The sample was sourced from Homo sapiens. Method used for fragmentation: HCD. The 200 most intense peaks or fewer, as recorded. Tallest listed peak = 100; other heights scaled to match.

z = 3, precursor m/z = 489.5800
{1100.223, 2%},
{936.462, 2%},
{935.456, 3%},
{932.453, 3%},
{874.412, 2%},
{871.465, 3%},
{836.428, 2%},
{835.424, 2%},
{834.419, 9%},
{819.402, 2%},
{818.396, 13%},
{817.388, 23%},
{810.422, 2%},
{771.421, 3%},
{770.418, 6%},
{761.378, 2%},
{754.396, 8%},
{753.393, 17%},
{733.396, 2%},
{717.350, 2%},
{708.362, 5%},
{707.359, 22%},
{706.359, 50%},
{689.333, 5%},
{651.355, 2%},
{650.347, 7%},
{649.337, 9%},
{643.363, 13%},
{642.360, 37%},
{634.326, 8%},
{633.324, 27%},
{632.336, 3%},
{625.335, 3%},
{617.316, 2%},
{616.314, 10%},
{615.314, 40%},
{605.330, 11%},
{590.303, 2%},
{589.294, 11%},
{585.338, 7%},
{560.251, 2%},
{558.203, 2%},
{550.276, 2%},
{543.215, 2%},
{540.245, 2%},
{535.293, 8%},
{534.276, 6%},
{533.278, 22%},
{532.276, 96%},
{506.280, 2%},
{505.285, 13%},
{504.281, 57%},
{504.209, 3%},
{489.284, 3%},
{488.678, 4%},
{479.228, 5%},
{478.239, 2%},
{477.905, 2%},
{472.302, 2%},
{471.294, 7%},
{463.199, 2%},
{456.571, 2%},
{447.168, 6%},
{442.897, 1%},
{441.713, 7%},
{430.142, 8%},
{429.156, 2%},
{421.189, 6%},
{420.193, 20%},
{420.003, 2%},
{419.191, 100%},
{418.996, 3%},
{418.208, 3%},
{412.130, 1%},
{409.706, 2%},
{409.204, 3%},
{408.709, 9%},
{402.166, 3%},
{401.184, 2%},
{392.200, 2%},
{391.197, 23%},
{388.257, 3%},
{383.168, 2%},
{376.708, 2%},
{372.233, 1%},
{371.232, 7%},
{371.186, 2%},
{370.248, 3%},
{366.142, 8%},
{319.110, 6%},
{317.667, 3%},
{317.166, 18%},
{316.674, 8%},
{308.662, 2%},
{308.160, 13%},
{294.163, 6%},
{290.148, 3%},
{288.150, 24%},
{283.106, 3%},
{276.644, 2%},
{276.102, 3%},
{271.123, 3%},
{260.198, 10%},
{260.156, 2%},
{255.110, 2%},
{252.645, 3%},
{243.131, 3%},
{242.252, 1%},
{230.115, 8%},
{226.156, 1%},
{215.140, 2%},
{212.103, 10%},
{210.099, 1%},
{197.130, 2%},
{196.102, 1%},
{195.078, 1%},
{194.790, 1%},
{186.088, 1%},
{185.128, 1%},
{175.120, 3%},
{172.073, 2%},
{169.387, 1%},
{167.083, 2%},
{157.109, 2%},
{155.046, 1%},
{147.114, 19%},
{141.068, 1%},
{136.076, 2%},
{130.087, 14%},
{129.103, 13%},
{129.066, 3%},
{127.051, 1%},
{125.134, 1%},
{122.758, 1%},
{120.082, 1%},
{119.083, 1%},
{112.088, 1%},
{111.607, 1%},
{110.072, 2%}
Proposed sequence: RMMITQGNM(ox)QLK
Probability correct: 0.90
Also possible: none found
Modified residues: oxidation on M9
Elemental formula: C59H107N19O18S3
Theoretical neutral mass: 1465.7204 Da
Explained intensity: 79%
Backbone bonds with an ion: 10 of 11
From protein: LYR motif-containing protein 2 (LYRM2, Q9NU23)
Residues: 66-77
Measured neutral mass: 1465.718 Da
Residues whose order the peaks leave open: R1-M2
Peak annotations:
| m/z | ion |
|---|---|
| 419.191 | b3 |
| 532.276 | b4 |
| 504.281 | a4 |
| 706.359 | y6 |
| 615.314 | b5-H2O |
| 642.360 | y6-CH4SO |
| 633.324 | b5 |
| 288.150 | b2 |
| 391.197 | a3 |
| 817.388 | y7-NH3 |
| 707.359 | y6 iso1 |
| 533.278 | b4 iso1 |
| 420.193 | b3 iso1 |
| 147.114 | y1 |
| 317.166 | b5 2+ |
| 130.087 | y1-NH3 |
| 129.103 | y1-H2O |
| 505.285 | a4 iso1 |
| 308.160 | b5-H2O 2+ |
| 643.363 | y6-CH4SO iso1 |
| 818.396 | y7-NH3 iso1 |
| 605.330 | a5 |
| 212.103 | int TQ-H2O |
| 260.198 | y2 |
| 616.314 | b5-H2O iso1 |
| 649.337 | y5 |
| 834.419 | y7 |
| 230.115 | int TQ |
| 535.293 | y4 |
| 634.326 | b5 iso1 |
| 371.232 | y3-NH3 |
| 585.338 | y5-CH4SO |
| 471.294 | y4-CH4SO |
| 770.418 | y7-CH4SO |
| 447.168 | int QGNM(ox) |
| 319.110 | int GNM(ox) |
| 689.333 | y6-NH3 |
| 708.362 | y6 iso2 |
| 271.123 | b2-NH3 |
| 317.667 | b5 2+ iso1 |
| 388.257 | y3 |
| 276.102 | int M(ox)Q |
| 409.204 | y7-NH3 2+ |
| 871.465 | y8-CH4SO |
| 370.248 | y3-H2O |
| 402.166 | b3-NH3 |
| 932.453 | b8 |
| 771.421 | y7-CH4SO iso1 |
| 197.130 | int IT-H2O |
| 819.402 | y7-NH3 iso2 |
| 215.140 | int IT |
| 761.378 | b6 |
| 260.156 | a2 |
| 392.200 | a3 iso1 |
| 617.316 | b5-H2O iso2 |
| 540.245 | b9 2+ |
| 835.424 | y7 iso1 |
| 172.073 | int GN |
| 409.706 | y7-NH3 2+ iso1 |
| 308.662 | b5-H2O 2+ iso1 |
| 401.184 | b3-H2O |
| 836.428 | y7 iso2 |
| 472.302 | y4-CH4SO iso1 |
| 112.088 | imm. R-NH3 |
| 372.233 | y3-NH3 iso1 |
| 210.099 | b3 2+ |
| 186.088 | int QG |